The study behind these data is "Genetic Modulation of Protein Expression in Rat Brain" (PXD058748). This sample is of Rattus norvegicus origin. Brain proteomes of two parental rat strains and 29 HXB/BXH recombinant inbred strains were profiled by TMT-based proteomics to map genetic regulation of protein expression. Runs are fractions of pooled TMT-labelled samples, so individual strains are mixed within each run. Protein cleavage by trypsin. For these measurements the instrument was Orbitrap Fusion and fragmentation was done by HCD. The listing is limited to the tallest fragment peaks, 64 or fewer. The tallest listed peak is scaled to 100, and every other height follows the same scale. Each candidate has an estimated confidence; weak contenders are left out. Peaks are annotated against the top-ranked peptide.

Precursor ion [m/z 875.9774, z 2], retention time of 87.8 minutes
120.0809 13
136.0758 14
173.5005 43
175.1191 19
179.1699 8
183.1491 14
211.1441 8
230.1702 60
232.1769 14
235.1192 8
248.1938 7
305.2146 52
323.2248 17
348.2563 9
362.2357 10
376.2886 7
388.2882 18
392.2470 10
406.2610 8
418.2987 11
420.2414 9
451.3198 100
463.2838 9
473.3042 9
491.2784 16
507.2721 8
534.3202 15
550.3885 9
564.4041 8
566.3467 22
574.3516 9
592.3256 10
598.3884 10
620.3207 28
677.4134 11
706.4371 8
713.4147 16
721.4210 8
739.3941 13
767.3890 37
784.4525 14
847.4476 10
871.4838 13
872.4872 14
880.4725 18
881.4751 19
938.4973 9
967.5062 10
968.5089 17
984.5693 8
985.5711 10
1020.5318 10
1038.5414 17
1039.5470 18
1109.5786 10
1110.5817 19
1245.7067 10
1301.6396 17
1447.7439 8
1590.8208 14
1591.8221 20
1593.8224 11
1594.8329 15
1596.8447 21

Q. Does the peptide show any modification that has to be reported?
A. The answer is yes: a TMTpro tag on the N-terminus and a TMTpro tag on K10.

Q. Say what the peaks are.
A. y1 +K(+304.21) = 451.32 | y2 +D = 566.35 | y3 +F = 713.41 | y4 +A = 784.45 | y5 +S = 871.48 | y6 +L = 984.57 | b1 +(+304.21)-G = 362.24 | b2 +E = 491.28 | b3 +E = 620.32 | b4 +F = 767.39 | b5 +L = 880.47 | b6 +S = 967.51 | b7 +A = 1038.54 | b7-H2O = 1020.53 | a2 = 463.28 | a3 = 592.33 | a4 = 739.39 | Imm-F = 120.08 | cleaved tag = 305.21 | y5 iso1 = 872.49 | b5 iso1 = 881.48 | y6 iso1 = 985.57 | b7 iso1 = 1039.55

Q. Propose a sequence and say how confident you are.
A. (+304.21)-GEEFLSAFDK(+304.21), probability 99%

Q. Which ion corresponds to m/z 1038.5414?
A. m/z: 1038.5414 | Ion: b7 | Description: the first 7 residues (GEEFLSA), charge 1+

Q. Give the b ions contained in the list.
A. b1, b2, b3, b4, b5, b6 and b7.